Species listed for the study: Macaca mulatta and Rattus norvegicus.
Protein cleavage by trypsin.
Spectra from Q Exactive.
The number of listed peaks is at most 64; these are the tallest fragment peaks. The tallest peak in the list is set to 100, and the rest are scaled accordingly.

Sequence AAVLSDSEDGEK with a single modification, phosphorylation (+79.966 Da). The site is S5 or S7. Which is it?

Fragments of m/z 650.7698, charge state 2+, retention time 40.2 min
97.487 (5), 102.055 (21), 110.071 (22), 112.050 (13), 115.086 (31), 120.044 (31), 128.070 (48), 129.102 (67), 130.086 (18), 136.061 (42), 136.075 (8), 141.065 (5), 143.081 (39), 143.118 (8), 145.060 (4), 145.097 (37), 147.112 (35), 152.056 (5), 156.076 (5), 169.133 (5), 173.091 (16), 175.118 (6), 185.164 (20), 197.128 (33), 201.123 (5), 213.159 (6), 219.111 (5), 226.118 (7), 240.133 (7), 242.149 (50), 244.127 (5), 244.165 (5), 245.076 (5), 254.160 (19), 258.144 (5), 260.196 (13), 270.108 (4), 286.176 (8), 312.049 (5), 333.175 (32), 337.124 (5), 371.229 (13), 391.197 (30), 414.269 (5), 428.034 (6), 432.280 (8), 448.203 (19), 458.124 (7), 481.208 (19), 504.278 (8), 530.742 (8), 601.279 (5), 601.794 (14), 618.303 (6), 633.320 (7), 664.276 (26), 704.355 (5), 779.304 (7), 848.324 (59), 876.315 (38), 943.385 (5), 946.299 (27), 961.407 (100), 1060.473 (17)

Ion evidence (y6 at 664.276 and y7 at 779.304) fits S5, not S7. The location is S5: AAVLS[Phospho]DSEDGEK.

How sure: high
Marked peaks:
  102.055 immonium E
  115.086 a2
  129.102 y1-H2O
  130.086 y1-NH3
  143.081 b2
  147.112 y1
  185.164 internal VL-CO
  213.159 internal VL
  242.149 b3
  245.076 internal ED
  258.144 y2-H2O
  333.175 y3
  448.203 y4
  481.208 y9-H3PO4++
  530.742 y10-H3PO4++
  664.276 y6
  779.304 y7
  848.324 y8-H3PO4
  946.299 y8
  961.407 y9-H3PO4
  1060.473 y10-H3PO4